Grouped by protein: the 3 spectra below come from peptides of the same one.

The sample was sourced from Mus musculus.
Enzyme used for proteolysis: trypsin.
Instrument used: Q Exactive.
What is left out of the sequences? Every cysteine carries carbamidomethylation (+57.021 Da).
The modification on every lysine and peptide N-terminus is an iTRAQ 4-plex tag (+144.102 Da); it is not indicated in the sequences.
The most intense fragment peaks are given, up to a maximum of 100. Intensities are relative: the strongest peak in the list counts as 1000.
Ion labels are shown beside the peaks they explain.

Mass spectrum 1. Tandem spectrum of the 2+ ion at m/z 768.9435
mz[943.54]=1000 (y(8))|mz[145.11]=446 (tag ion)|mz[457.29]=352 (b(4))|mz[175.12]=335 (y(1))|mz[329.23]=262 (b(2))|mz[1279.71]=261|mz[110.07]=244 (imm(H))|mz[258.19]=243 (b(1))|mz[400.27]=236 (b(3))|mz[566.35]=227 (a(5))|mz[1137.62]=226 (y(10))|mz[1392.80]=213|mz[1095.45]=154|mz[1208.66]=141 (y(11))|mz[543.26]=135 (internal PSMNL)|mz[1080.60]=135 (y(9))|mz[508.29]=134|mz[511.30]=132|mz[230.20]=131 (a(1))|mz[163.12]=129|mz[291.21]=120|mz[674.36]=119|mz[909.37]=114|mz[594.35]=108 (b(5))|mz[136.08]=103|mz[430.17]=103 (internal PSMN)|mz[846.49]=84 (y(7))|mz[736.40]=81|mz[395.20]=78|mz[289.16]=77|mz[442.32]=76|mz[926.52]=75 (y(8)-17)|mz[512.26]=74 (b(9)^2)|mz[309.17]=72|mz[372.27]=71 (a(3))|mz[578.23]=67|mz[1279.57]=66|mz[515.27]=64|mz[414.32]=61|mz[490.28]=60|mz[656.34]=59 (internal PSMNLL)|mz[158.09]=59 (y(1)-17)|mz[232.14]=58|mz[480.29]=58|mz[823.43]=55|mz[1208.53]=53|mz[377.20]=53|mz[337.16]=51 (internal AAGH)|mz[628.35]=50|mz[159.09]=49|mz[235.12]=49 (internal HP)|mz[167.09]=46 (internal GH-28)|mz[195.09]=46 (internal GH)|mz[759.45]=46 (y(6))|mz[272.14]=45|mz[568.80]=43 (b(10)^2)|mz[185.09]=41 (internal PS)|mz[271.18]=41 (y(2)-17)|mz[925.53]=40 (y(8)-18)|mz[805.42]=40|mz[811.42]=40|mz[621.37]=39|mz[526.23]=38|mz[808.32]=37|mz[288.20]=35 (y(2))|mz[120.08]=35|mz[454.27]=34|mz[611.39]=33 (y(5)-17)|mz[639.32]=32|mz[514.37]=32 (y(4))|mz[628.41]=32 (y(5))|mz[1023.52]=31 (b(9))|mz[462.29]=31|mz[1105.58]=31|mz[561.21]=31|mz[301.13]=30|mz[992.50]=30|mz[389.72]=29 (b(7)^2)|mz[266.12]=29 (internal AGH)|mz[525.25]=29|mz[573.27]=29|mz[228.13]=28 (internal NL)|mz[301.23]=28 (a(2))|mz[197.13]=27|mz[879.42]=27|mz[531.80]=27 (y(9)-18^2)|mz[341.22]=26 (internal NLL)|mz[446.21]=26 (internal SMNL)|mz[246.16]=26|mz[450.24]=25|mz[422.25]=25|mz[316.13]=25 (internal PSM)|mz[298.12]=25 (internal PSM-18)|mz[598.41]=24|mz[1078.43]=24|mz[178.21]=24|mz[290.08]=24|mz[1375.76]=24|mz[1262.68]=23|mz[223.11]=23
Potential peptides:
1. IAAGHPSMNLLLR - very strong, 99%

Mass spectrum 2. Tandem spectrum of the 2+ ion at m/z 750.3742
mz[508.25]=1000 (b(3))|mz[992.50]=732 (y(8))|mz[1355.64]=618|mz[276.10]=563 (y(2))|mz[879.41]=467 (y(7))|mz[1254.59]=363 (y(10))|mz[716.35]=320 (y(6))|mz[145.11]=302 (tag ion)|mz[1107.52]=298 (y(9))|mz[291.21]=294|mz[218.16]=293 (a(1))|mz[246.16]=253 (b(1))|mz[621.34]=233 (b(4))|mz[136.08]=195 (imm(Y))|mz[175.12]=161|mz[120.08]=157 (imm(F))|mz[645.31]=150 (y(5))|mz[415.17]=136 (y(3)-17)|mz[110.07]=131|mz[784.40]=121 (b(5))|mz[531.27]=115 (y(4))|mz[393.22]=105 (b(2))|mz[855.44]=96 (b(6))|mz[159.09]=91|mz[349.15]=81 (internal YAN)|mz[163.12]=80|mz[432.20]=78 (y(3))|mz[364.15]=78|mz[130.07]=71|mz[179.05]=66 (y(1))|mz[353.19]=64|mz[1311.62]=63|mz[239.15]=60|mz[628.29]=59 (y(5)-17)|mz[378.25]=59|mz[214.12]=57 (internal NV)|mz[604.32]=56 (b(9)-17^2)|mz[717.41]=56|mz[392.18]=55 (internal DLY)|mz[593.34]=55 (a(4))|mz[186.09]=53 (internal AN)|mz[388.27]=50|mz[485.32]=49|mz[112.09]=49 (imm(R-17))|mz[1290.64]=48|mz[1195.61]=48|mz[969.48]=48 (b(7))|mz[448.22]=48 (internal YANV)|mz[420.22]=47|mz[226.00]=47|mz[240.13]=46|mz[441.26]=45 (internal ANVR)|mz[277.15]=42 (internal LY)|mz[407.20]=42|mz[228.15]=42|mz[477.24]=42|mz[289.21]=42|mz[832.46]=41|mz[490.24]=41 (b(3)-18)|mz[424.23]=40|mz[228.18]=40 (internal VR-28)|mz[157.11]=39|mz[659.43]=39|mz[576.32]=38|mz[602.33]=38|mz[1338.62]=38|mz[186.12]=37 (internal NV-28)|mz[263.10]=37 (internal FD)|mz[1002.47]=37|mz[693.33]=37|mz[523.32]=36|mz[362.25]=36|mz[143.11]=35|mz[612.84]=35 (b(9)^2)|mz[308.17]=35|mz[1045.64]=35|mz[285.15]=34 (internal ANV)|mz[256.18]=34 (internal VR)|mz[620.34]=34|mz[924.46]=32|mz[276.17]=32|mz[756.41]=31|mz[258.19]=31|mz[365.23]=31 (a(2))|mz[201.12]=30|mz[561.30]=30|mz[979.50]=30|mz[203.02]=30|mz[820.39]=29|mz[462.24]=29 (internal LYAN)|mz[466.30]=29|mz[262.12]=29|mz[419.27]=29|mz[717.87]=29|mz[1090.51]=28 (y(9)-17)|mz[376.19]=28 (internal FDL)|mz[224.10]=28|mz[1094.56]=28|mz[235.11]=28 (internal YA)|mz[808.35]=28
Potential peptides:
1. TFDLYANVRPC - very strong, 99%

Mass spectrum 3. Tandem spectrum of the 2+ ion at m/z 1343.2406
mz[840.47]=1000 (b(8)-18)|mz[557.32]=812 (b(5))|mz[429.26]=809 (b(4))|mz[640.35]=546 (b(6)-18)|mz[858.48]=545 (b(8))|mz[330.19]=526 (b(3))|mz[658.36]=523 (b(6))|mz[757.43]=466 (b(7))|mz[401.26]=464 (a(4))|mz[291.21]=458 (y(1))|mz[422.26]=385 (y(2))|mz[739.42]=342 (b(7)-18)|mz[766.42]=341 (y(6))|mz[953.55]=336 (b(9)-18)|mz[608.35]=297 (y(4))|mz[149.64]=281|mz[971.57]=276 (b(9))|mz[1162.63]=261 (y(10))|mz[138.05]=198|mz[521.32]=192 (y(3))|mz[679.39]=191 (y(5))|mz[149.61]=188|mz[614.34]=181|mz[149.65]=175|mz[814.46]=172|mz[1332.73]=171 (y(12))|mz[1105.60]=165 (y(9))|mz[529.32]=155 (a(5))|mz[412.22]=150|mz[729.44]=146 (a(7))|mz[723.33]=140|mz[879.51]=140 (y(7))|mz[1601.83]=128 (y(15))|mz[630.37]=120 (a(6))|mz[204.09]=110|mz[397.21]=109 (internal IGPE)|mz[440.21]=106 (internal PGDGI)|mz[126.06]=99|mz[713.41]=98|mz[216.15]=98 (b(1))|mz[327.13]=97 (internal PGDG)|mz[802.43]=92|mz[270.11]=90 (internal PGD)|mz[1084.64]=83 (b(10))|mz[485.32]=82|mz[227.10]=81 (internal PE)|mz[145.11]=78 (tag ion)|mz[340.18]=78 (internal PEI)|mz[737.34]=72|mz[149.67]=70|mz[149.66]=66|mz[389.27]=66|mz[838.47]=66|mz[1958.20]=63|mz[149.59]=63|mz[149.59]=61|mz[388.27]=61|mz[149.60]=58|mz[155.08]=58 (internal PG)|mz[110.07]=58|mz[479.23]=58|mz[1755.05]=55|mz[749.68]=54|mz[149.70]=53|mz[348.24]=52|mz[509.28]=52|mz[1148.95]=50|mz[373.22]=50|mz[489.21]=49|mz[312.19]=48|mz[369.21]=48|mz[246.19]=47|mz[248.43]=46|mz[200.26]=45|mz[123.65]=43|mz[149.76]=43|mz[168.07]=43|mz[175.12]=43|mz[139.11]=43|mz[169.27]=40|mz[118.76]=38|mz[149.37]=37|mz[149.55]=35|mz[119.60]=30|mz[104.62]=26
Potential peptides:
1. AGGVQTVTLIPGDGIGPEISASVMK - very strong, 99%

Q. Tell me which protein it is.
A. Isocitrate dehydrogenase [NAD] subunit alpha, mitochondrial (Idh3a, Q9D6R2).

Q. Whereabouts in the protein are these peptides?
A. AGGVQTVTLIPGDGIGPEISASVMK (28-52), IAAGHPSMNLLLR (103-115), TFDLYANVRPC (117-127).

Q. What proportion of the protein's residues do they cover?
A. Coverage = 49/366 residues = 13%.